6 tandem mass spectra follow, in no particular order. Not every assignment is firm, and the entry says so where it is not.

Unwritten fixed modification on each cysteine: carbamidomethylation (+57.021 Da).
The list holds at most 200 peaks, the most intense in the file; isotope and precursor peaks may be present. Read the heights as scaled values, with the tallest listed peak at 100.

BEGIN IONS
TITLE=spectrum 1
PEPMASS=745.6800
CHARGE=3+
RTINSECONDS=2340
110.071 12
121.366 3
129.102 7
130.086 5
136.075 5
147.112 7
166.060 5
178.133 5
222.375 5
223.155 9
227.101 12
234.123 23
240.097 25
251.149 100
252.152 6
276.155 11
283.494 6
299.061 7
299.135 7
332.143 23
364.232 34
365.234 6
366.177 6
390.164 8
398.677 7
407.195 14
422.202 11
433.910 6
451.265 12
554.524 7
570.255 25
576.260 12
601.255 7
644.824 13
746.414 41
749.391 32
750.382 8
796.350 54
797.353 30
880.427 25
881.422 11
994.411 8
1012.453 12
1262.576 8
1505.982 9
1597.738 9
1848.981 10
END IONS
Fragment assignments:
- 110.071: H immonium
- 129.102: y1-H2O+
- 130.086: y1-NH3+
- 136.075: Y immonium
- 147.112: y1+
- 223.155: a2+
- 227.101: internal PE
- 251.149: b2+
- 252.152: b2+ isotope
- 276.155: y2+
- 299.135: internal PSN
- 364.232: b3+
- 365.234: b3+ isotope
- 390.164: y3-NH3+
- 398.677: y6++
- 407.195: y3+
- 451.265: b4+
- 570.255: y4+
- 749.391: b7+
- 796.350: y6+
- 797.353: y6+ isotope
- 880.427: b8+
- 994.411: y8-NH3+
Best candidate: LHISPSNMTNQNTPEYMEK selected as M+1, 0.90
Monoisotopic mass: 2233.0144 Da | Intensity explained: 62% | Protein: Histone deacetylase 2 (HDAC2, Q92769) | Neutral mass: 2234.018 Da (M+1 peak)

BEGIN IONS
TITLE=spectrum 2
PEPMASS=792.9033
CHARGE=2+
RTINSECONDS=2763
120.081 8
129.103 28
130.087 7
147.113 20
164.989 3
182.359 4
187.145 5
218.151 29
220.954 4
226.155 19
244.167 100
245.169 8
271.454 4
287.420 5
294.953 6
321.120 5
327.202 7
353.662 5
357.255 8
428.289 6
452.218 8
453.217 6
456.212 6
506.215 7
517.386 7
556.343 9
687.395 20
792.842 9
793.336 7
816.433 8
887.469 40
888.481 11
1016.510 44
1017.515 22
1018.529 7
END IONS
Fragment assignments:
- 129.103: y1-H2O+
- 130.087: y1-NH3+
- 147.113: y1+
- 226.155: y2-H2O+
- 244.167: y2+
- 245.169: y2+ isotope
- 357.255: y3+
- 428.289: y4+
- 456.212: b5+
- 556.343: y5+
- 687.395: y6+
- 816.433: y7+
- 887.469: y8+
- 1016.510: y9+
- 1017.515: y9+ isotope
Best candidate: VDGPSLEAEMQALPK, 0.99
Monoisotopic mass: 1583.7865 Da | Precursor error: +3.5 ppm | Intensity explained: 70% | Protein: Ninein-like protein (NINL, Q9Y2I6) | Neutral mass: 1583.792 Da

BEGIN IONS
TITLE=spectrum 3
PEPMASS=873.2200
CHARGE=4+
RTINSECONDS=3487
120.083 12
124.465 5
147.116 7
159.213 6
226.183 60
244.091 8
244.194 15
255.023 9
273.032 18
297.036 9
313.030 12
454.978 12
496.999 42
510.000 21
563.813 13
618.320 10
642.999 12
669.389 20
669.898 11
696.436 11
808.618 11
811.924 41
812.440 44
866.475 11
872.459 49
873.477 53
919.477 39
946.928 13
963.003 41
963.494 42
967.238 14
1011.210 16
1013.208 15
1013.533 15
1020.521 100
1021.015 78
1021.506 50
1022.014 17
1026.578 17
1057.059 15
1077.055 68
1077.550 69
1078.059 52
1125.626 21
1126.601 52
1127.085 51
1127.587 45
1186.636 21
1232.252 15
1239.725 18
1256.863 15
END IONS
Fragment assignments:
- 147.116: y1+
- 811.924: y14++
- 812.440: b8+
- 919.477: y16++
- 963.003: y17++
- 1020.521: y18++
- 1021.015: y18++ isotope
- 1077.055: y19++
- 1077.550: y19++ isotope
- 1078.059: y19++ 2nd isotope
- 1125.626: b11+
- 1126.601: y20++
Best candidate: LDLLTQAGVDVIVLDSSQGNSVYQIAMVHYIK, 0.60 or something unlisted, 0.40
Neutral mass: 3488.851 Da

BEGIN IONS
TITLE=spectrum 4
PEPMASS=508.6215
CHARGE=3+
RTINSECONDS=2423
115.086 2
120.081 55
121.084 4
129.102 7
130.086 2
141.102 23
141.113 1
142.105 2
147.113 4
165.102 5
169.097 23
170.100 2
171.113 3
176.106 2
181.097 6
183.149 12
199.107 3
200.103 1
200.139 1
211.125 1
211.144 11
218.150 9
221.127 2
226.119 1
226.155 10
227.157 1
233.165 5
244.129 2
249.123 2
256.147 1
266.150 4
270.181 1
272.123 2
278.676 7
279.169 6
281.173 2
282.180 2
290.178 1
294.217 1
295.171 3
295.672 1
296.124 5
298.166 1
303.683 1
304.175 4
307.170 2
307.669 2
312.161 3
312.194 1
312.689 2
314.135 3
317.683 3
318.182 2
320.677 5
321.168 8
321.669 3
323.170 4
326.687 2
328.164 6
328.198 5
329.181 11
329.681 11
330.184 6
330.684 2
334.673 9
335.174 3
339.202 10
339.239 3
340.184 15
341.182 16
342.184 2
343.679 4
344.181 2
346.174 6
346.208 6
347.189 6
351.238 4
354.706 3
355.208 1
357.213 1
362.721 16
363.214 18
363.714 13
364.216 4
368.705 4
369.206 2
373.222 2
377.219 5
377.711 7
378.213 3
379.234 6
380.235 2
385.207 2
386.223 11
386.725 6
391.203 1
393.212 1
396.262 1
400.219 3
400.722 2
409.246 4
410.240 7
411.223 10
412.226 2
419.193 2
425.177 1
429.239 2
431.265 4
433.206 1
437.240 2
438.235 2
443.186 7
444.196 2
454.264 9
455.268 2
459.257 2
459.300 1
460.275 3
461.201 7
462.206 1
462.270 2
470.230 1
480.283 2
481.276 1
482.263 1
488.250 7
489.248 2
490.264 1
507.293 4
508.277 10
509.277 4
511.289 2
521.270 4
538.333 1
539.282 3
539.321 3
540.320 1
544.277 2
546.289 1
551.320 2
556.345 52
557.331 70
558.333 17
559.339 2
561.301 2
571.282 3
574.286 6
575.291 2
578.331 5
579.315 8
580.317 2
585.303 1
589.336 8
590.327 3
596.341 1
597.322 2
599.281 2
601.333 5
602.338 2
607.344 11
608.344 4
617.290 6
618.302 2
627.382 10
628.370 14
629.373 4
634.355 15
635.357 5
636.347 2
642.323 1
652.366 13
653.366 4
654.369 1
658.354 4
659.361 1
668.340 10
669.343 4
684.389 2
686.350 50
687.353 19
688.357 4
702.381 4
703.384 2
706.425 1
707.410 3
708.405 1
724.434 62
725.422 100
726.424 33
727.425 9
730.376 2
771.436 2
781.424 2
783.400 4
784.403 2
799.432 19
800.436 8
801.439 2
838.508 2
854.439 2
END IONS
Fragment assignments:
- 120.081: F immonium
- 121.084: F immonium isotope
- 129.102: y1-H2O+
- 130.086: y1-NH3+
- 141.102: internal PA-CO
- 142.105: internal PA-CO isotope
- 147.113: y1+
- 169.097: internal PA
- 170.100: internal PA isotope
- 171.113: internal PT-CO
- 181.097: internal PT-H2O
- 183.149: internal IP-CO
- 199.107: internal PT
- 200.139: y2-H2O+
- 211.144: internal IP
- 218.150: y2+
- 221.127: internal TF-CO
- 226.155: b2+
- 227.157: b2+ isotope
- 244.129: internal KD
- 249.123: internal TF
- 266.150: internal PAP
- 279.169: y5++
- 282.180: internal IPA
- 296.124: internal DPT-H2O
- 314.135: internal DPT
- 323.170: b3-H2O+
- 328.164: internal PTF-H2O
- 329.181: y3-H2O+
- 334.673: b6-H2O++
- 335.174: b6-H2O++ isotope
- 340.184: internal PIQ[+0.9840]
- 341.182: b3+
- 342.184: b3+ isotope
- 343.679: b6++
- 344.181: b6++ isotope
- 346.174: internal PTF
- 347.189: y3+
- 354.706: y7-NH3++
- 355.208: y7-NH3++ isotope
- 363.214: y7++
- 363.714: y7++ isotope
- 364.216: y7++ 2nd isotope
- 379.234: internal IPAP
- 380.235: internal IPAP isotope
- 400.219: b7++
- 400.722: b7++ isotope
- 410.240: a4+
- 411.223: internal APIQ[+0.9840]
- 412.226: internal APIQ[+0.9840] isotope
- 438.235: b4+
- 459.257: internal PTFI
- 460.275: y4+
- 461.201: internal DPTF
- 462.206: internal DPTF isotope
- 508.277: internal PAPIQ[+0.9840]
- 509.277: internal PAPIQ[+0.9840] isotope
- 511.289: a5+
- 521.270: b5-H2O+
- 539.282: b5+
- 557.331: y5+
- 558.333: y5+ isotope
- 559.339: y5+ 2nd isotope
- 579.315: internal PAPIQ[+0.9840]A
- 580.317: internal PAPIQ[+0.9840]A isotope
- 589.336: b11++
- 628.370: y6+
- 629.373: y6+ isotope
- 658.354: a6+
- 659.361: a6+ isotope
- 668.340: b6-H2O+
- 669.343: b6-H2O+ isotope
- 686.350: b6+
- 687.353: b6+ isotope
- 688.357: b6+ 2nd isotope
- 725.422: y7+
- 726.424: y7+ isotope
- 727.425: y7+ 2nd isotope
- 771.436: a7+
- 781.424: b7-H2O+
- 799.432: b7+
- 800.436: b7+ isotope
- 801.439: b7+ 2nd isotope
- 838.508: y8+
Best candidate: PKDPTFIPAPIQ[+0.9840]AK, 0.98
Monoisotopic mass: 1522.8395 Da | Precursor error: +2.1 ppm | Intensity explained: 62% | Protein: Angiotensinogen (AGT, P01019) | Neutral mass: 1522.843 Da

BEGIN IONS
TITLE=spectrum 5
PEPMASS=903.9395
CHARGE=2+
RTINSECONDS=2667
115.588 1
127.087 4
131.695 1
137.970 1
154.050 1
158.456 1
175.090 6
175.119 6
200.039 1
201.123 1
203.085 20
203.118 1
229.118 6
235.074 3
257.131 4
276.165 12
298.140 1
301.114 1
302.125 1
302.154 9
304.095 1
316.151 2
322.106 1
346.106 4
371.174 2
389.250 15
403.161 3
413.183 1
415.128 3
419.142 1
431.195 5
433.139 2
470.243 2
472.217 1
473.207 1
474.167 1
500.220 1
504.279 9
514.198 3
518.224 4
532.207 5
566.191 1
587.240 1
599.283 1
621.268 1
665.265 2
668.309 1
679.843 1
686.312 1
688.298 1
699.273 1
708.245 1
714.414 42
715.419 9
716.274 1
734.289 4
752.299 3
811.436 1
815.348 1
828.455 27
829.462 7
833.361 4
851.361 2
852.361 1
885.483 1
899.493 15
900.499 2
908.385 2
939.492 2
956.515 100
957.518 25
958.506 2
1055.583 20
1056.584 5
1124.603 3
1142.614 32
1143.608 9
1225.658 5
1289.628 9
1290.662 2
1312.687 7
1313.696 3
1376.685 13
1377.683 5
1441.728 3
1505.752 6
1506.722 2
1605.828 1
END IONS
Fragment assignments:
- 175.090: a2+
- 175.119: y1+
- 201.123: internal VE-CO
- 203.085: b2+
- 229.118: internal VE
- 235.074: internal SM[+15.9949]
- 276.165: y2+
- 298.140: internal VES-H2O
- 302.154: b3+
- 304.095: internal SM[+15.9949]S-H2O
- 316.151: internal VES
- 322.106: internal SM[+15.9949]S
- 389.250: y3+
- 413.183: b4-H2O+
- 431.195: b4+
- 470.243: y9-NH3++
- 500.220: b5-H2O+
- 504.279: y4+
- 518.224: b5+
- 665.265: b6+
- 679.843: y13-H2O++
- 688.298: b7-CH4SO+
- 714.414: y6+
- 715.419: y6+ isotope
- 734.289: b7-H2O+
- 752.299: b7+
- 811.436: y7-NH3+
- 828.455: y7+
- 829.462: y7+ isotope
- 833.361: b8-H2O+
- 851.361: b8+
- 852.361: b8+ isotope
- 899.493: y8+
- 900.499: y8+ isotope
- 908.385: b9+
- 939.492: y9-NH3+
- 956.515: y9+
- 957.518: y9+ isotope
- 1055.583: y10+
- 1056.584: y10+ isotope
- 1124.603: y11-H2O+
- 1142.614: y11+
- 1143.608: y11+ isotope
- 1225.658: y12-CH4SO+
- 1312.687: y13-CH4SO+
- 1313.696: y13-CH4SO+ isotope
- 1376.685: y13+
- 1377.683: y13+ isotope
- 1441.728: y14-CH4SO+
Best candidate: AMVESM[+15.9949]SVGANPLDITR, 0.99
Monoisotopic mass: 1805.8652 Da | Precursor error: -0.4 ppm | Intensity explained: 86% | Protein: Uncharacterized protein C3orf20 (C3orf20, Q8ND61) | Neutral mass: 1805.864 Da

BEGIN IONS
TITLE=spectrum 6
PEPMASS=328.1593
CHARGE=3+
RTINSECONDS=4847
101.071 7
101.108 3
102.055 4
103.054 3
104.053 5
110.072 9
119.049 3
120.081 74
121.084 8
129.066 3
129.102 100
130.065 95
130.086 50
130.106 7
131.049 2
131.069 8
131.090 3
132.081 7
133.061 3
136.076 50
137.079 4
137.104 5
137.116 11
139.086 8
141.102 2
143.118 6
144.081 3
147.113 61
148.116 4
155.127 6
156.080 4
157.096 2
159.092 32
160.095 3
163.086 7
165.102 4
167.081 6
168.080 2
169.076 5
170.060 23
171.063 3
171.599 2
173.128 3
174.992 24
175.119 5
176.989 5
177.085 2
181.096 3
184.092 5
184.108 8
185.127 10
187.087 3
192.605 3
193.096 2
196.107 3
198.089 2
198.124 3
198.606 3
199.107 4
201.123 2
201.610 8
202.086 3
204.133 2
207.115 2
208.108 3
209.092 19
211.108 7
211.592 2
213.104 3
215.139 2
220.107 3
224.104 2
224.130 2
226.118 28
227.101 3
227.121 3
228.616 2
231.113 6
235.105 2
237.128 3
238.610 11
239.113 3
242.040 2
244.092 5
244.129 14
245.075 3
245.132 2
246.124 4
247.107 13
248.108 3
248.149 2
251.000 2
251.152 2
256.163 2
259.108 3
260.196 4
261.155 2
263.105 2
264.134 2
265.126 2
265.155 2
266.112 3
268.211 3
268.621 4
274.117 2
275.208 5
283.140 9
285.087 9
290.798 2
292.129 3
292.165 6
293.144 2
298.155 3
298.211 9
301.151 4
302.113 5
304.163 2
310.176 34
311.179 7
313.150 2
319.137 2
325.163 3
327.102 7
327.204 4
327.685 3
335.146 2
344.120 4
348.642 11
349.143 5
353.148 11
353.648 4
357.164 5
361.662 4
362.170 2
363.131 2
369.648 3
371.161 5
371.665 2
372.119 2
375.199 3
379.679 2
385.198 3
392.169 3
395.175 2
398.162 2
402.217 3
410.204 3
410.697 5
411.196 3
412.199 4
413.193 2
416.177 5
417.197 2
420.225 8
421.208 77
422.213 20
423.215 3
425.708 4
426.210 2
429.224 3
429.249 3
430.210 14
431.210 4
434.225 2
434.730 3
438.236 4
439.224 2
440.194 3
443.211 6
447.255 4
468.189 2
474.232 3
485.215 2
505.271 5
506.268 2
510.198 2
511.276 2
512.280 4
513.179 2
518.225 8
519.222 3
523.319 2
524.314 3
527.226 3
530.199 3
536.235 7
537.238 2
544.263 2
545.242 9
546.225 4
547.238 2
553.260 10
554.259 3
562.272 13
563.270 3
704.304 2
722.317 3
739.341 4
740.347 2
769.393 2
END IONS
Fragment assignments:
- 101.071: Q immonium
- 101.108: K immonium
- 129.102: y1-H2O+
- 130.086: y1-NH3+
- 130.106: y1-H2O+ isotope
- 136.076: Y immonium
- 137.079: Y immonium isotope
- 147.113: y1+
- 148.116: y1+ isotope
- 159.092: W immonium
- 160.095: W immonium isotope
- 211.108: y3-NH3++
- 226.118: b2-H2O+
- 227.101: b2-NH3+
- 227.121: b2-H2O+ isotope
- 244.129: b2+
- 245.132: b2+ isotope
- 268.621: y4-NH3++
- 292.165: y2-H2O+
- 310.176: y2+
- 311.179: y2+ isotope
- 361.662: y5-NH3++
- 402.217: a3+
- 412.199: b3-H2O+
- 420.225: y3-H2O+
- 421.208: y3-NH3+
- 422.213: y3-NH3+ isotope
- 423.215: y3-NH3+ 2nd isotope
- 425.708: y6-NH3++
- 426.210: y6-NH3++ isotope
- 430.210: b3+
- 431.210: b3+ isotope
- 434.225: y6++
- 438.236: y3+
- 527.226: b4-H2O+
- 536.235: y4-NH3+
- 537.238: y4-NH3+ isotope
- 545.242: b4+
- 553.260: y4+
- 554.259: y4+ isotope
- 722.317: y5-NH3+
- 739.341: y5+
- 740.347: y5+ isotope
Best candidate: DKWDQYK, 0.99
Monoisotopic mass: 981.4556 Da | Precursor error: +0.5 ppm | Intensity explained: 43% | Protein: Calcium homeostasis endoplasmic reticulum protein (CHERP, Q8IWX8) | Neutral mass: 981.456 Da

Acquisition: The specimen is from Homo sapiens. Proteins were proteolysed with trypsin. These are HCD spectra.